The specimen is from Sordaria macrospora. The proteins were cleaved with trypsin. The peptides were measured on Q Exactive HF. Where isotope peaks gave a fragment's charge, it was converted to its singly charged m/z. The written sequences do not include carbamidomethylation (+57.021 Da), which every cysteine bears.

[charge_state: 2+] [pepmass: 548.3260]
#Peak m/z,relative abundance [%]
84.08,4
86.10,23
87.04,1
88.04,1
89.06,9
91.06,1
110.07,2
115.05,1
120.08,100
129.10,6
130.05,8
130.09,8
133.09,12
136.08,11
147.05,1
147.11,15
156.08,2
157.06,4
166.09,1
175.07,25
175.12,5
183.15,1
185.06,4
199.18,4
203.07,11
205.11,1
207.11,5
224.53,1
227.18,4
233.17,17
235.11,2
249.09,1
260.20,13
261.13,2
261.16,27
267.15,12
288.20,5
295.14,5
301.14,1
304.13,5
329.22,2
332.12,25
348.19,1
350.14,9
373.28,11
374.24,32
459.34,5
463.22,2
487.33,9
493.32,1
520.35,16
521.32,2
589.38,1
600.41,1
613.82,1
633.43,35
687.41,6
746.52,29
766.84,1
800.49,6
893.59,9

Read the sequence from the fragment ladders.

The precursor's neutral mass is 1094.637 Da, given m/z 548.3260 and charge 2+.

y series, C-terminal residue first, counted from water plus a proton (19.018):
y1 147.11: +128.09 = K
y2 260.20: +113.09 = L/I
y3 373.28: +113.08 = L/I
y4 520.35: +147.07 = F
y5 633.43: +113.08 = L/I
y6 746.52: +113.09 = L/I
y7 893.59: +147.07 = F
From the final y ion to the full peptide (MH+): 202.05 = a gap that may be D + S (this step gives no order)

b ions: N-terminus first, starting mass one proton (1.007):
b2 203.07: +202.06 = a gap that may be A + M, or D + S (this step gives no order)
b3 350.14: +147.07 = F
b4 463.22: +113.08 = L/I

What the steps support is [202.06 Da]FLLFLLK; they leave the rest open. L stands for leucine or isoleucine, which have the same mass.

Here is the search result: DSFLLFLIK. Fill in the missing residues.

202.06: DS, 202.059 by calculation
The peptide's calculated mass is 1094.638 Da.

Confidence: near certain
Fragment assignments: 147.11 [y1+] | 260.20 [y2+] | 373.28 [y3+] | 520.35 [y4+] | 633.43 [y5+] | 746.52 [y6+] | 893.59 [y7+] | 203.07 [b2+] | 350.14 [b3+] | 463.22 [b4+] | 129.10 [y1-H2O+] | 130.09 [y1-NH3+] | 185.06 [b2-H2O+] | 332.12 [b3-H2O+] | 88.04 [a1+] | 175.07 [a2+] | 199.18 [internal-LL-CO] | 207.11 [internal-SF-CO] | 227.18 [internal-LL] | 233.17 [internal-FL-CO] | 235.11 [internal-SF] | 261.16 [internal-FL] | 348.19 [internal-SFL] | 374.24 [internal-FLL] | 487.33 [internal-LLFL] | 84.08 [immonium K-NH3] | 86.10 [immonium L/I] | 120.08 [immonium F]